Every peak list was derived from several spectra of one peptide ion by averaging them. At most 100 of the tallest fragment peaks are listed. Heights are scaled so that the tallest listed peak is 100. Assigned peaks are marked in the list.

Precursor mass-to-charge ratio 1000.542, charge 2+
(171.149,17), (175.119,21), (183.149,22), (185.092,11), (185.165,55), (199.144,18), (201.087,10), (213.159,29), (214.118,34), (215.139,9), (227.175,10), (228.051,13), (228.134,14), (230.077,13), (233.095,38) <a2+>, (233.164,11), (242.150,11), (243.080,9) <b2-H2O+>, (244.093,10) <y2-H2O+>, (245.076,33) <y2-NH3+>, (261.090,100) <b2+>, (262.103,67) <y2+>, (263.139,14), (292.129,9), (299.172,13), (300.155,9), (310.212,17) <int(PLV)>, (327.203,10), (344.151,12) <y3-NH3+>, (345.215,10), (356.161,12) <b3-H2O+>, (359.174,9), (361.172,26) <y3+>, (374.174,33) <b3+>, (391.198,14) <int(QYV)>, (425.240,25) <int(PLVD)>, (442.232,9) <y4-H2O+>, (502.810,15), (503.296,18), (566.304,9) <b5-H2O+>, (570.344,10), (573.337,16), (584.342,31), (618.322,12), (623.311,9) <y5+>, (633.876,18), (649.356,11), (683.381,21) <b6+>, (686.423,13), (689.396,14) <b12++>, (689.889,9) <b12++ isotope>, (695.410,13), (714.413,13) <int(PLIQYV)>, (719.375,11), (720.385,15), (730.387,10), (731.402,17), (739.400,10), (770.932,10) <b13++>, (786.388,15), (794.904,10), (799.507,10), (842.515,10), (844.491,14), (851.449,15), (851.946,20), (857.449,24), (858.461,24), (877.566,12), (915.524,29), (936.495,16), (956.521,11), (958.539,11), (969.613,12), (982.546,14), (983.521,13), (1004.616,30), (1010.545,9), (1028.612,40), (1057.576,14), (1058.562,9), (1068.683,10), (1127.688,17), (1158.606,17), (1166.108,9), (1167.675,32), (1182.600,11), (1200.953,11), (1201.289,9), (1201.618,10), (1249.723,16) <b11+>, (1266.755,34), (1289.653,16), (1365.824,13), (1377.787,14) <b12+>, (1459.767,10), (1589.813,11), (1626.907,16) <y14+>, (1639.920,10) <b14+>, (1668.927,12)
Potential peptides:
1) EMLPLVDKPLIQYVVNE: 0.99
Modified residues: none
Chemical formula: C92H150N20O27S
Protein's organism: Escherichia coli
Order taken from the database: E1-M2, P4-V6, D7-I11, N16-E17

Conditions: The sample was prepared from Escherichia coli. Precursor fragmentation: HCD.